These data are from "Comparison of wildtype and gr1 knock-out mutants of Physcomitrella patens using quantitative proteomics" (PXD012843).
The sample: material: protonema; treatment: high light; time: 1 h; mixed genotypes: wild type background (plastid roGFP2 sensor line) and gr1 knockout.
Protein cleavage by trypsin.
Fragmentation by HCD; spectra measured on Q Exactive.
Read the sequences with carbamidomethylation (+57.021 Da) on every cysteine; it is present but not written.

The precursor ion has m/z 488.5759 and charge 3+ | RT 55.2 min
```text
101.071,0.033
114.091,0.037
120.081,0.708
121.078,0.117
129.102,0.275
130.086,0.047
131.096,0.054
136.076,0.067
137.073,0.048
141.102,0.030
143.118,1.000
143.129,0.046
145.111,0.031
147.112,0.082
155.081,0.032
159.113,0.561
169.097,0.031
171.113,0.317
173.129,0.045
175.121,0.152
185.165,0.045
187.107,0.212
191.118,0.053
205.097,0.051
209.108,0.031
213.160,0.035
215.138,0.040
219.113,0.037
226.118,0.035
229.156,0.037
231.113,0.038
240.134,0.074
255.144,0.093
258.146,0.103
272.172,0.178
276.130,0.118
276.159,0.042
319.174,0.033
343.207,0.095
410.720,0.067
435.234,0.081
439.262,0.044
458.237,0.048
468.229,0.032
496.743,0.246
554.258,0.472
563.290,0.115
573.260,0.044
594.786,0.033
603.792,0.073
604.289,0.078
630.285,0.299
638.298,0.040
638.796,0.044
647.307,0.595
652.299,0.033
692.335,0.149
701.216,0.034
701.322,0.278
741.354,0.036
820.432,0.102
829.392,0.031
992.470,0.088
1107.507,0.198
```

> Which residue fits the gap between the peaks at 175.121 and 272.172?
They sit 97.051 apart, and that matches proline (P) (residue mass 97.053).

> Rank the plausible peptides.
* AVSVDGDKEQYPR (99%)

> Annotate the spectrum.
101.071 = immonium Q, 136.076 = immonium Y, 143.118 = a2, 159.113 = int(VS-CO), 169.097 = int(VS-H2O), 171.113 = b2, 175.121 = y1, 187.107 = int(VS), 240.134 = b3-H2O, 255.144 = y2-NH3, 258.146 = b3, 272.172 = y2, 410.720 = y6²⁺, 435.234 = y3, 468.229 = y7²⁺, 496.743 = y8²⁺, 554.258 = y9²⁺, 563.290 = y4, 594.786 = y10-H2O²⁺, 603.792 = y10²⁺, 604.289 = y10²⁺ M+1, 638.298 = y11-H2O²⁺, 638.796 = y11-NH3²⁺, 647.307 = y11²⁺, 692.335 = y5, 820.432 = y6, 1107.507 = y9

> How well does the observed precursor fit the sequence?
The expected m/z is 488.5757, making the error +0.4 ppm.